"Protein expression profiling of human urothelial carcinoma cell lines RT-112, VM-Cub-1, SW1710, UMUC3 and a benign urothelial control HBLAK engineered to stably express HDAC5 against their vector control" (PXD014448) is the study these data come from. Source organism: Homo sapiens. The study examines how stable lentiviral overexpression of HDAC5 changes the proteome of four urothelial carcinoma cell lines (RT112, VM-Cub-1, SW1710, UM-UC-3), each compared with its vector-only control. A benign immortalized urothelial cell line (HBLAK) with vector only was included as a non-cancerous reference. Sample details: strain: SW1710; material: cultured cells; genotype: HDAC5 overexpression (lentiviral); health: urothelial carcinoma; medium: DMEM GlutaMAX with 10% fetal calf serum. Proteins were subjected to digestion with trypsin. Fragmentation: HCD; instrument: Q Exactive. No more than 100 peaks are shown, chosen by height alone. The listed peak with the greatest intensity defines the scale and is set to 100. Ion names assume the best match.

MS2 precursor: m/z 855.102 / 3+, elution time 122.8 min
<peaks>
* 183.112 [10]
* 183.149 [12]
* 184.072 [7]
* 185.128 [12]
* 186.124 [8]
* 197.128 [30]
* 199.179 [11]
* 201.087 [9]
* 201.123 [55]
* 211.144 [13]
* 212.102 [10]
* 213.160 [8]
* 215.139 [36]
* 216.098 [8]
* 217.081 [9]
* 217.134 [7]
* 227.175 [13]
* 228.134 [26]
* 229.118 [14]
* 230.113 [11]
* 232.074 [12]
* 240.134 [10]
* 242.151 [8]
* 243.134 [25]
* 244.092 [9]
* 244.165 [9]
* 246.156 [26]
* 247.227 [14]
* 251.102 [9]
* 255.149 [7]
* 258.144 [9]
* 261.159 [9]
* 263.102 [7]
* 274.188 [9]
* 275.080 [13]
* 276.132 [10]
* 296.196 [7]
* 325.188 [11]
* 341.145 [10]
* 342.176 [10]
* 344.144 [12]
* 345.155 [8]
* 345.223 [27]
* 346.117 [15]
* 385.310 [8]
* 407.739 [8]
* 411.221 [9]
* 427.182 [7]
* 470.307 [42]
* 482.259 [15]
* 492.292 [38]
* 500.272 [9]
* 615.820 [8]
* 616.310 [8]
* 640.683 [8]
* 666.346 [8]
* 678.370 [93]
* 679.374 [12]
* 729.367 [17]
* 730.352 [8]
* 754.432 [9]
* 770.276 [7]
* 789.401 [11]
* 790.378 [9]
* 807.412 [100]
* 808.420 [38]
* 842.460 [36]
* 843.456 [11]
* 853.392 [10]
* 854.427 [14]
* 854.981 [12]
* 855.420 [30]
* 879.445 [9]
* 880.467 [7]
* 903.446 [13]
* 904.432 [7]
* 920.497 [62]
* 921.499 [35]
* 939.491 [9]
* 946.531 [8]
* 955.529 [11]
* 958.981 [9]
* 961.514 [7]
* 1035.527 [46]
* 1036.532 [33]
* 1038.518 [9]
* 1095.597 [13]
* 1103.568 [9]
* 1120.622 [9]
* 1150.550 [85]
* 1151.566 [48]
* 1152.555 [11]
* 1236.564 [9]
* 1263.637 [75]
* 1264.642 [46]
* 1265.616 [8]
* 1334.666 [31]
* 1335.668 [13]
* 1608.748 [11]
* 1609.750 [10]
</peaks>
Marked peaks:
ion	m/z
y2	246.16
y3	345.22
y4	492.29
y5	678.37
y6	807.41
y7	920.50
y8	1035.53
y9	1150.55
y10	1263.64
y11	1334.67
y13	1608.75
b2	243.13
b4	500.27
b6	729.37
b7	842.46
y6-H2O	789.40
y6-NH3	790.38
y19-NH3++	1152.56
b4-H2O	482.26
a2	215.14
internal-AL	185.13
internal-IL-CO	199.18
internal-LD-CO	201.12
internal-TQ-H2O	212.10
internal-IL	227.18
internal-LN	228.13
internal-LD	229.12
internal-TQ	230.11
internal-C[Carbamidomethyl]A	232.07
internal-EK-H2O	240.13
internal-QI	242.15
internal-EK	258.14
internal-NC[Carbamidomethyl]	275.08
internal-LDD	344.14
internal-NC[Carbamidomethyl]A	346.12
y5 isotope	679.37
y6 isotope	808.42
y7 isotope	921.50
y8 isotope	1036.53
y10 isotope	1264.64
y11 isotope	1335.67
y13 isotope	1609.75
Candidates:
1. IEKETQILNC[Carbamidomethyl]ALDDIEWFVAR 99%
Chemical formula: C114H179N29O36S
Calculated monoisotopic mass: 2562.2788 Da
Share of listed intensity explained: 65%
Cleavages seen: 15 of 20
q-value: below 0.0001
From protein: Epidermal growth factor receptor kinase substrate 8-like protein 2 (EPS8L2, Q9H6S3)
Residues: 252-272
Species: Homo sapiens
Observed mass: 2562.284 Da
Stretches of unproven order: I1-E2, K3-E4, T5-Q6, N9-C10, A20-R21